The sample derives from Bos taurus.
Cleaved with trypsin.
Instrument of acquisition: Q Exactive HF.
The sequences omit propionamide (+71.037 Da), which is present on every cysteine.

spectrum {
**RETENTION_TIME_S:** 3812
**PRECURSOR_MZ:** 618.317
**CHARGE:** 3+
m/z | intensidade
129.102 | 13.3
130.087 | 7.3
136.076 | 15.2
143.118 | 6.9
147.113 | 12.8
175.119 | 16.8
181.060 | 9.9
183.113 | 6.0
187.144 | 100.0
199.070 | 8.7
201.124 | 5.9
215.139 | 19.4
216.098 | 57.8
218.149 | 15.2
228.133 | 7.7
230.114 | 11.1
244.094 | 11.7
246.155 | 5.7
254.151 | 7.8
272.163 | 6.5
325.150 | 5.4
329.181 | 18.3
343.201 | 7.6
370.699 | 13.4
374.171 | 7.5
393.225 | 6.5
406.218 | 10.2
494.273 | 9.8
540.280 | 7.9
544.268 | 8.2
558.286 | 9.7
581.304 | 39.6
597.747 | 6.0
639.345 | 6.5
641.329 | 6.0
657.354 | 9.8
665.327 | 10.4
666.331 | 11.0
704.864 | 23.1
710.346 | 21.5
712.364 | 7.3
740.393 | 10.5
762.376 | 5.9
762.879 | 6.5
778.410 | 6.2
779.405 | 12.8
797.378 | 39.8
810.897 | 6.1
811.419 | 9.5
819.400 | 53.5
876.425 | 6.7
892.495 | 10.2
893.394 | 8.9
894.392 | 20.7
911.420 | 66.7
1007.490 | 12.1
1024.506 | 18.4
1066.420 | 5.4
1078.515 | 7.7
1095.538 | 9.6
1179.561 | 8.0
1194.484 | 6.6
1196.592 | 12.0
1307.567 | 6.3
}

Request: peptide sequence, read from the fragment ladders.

The precursor m/z of 618.317 at charge 3+ translates to a neutral mass of 1851.929 Da.

y ladder, starting at 19.018 for water plus a proton, read from the C-terminus:
y1 175.119: +156.101 = R
y2 246.155: +71.036 = A
y3 393.225: +147.070 = F
y4 494.273: +101.048 = T
y5 581.304: +87.031 = S
y6 710.346: +129.042 = E
y7 797.378: +87.032 = S
y8 911.420: +114.042 = N
y9 1024.506: +113.086 = L/I
y10 1095.538: +71.032 = A
y11 1196.592: +101.054 = T
Whole peptide (MH+) minus the last y ion: 656.34 = residues not identified by this step

b ions, from the N-terminus, starting at a proton (1.007):
b2 216.098: +215.091 = a gap that may be N + T, or Q + S (this step gives no order)
b3 329.181: +113.083 = L/I
b? 558.286: +229.105 = a gap that may be Q + T (this step gives no order)
b? 657.354: +99.068 = V

These steps get as far as [gap 215.091]L[gap 229.105]VTALNSESTFAR, leaving the gaps open. L = Leu or Ile.

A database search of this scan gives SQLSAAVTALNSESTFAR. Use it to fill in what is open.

SQ weighs 215.091, for the gap of 215.091.
SAA weighs 229.106, for the gap of 229.105.
The peptide's calculated mass is 1851.933 Da.

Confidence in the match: 0.99
Peaks accounted for:
  911.420 y8
  216.098 b2
  797.378 y7
  581.304 y5
  710.346 y6
  894.392 y8-NH3
  1024.506 y9
  329.181 b3
  175.119 y1
  1007.490 y9-NH3
  1196.592 y11
  230.114 internal SAA
  740.393 b8-H2O
  657.354 b7
  494.273 y4
  558.286 b6
  1095.538 y10
  811.419 b9-H2O
  199.070 b2-NH3
  1179.561 y11-NH3
  540.280 b6-H2O
  254.151 internal LSA-H2O
  1078.515 y10-NH3
  228.133 internal LN
  393.225 y3
  762.879 y15++
  639.345 b7-H2O
  272.163 internal LSA
  183.113 internal LS-H2O
  201.124 internal LS
  246.155 y2